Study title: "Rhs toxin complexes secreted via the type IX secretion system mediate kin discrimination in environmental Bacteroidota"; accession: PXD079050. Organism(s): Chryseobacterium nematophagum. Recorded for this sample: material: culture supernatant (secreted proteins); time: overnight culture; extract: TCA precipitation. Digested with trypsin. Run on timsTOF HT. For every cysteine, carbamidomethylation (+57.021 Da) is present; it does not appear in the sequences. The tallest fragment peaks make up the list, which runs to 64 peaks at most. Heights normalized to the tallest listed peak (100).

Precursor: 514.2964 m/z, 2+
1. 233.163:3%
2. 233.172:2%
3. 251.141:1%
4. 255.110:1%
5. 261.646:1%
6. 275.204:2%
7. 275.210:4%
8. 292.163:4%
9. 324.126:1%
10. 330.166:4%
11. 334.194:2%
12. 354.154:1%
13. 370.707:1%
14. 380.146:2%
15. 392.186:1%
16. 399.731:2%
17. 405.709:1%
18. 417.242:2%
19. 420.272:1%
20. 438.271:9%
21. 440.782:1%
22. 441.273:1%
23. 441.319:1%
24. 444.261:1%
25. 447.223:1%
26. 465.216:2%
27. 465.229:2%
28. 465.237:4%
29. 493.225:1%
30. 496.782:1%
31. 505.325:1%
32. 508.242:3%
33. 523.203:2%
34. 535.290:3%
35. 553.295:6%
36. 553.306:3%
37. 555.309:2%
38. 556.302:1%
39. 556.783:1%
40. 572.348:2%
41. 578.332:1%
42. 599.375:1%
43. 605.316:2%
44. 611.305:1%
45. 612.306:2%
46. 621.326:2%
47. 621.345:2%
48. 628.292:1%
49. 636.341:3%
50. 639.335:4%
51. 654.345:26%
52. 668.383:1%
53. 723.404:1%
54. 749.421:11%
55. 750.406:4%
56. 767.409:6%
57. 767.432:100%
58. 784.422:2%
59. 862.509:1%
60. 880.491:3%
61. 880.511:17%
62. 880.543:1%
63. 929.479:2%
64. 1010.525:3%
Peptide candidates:
1. FLLTDYKK	secure
Modified residues: none
Formula: C50H78N10O13
Calculated mass: 1026.5750 Da
Error: +3.2 ppm
Matched intensity: 71%
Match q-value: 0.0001
Protein's organism: Chryseobacterium nematophagum
Measured neutral mass: 1026.578 Da
Fragment annotation: a2 at 233.163; y2 at 275.210; int(YK) at 292.163; int(LTD) at 330.166; int(TDY) at 380.146; y3 at 438.271; int(LTDY) at 493.225; int(TDYK) at 508.242; y4-H2O at 535.290; y4 at 553.295; y5-H2O at 636.341; y5 at 654.345; y6-H2O at 749.421; y6-NH3 at 750.406; y6 at 767.432; y7-H2O at 862.509; y7 at 880.511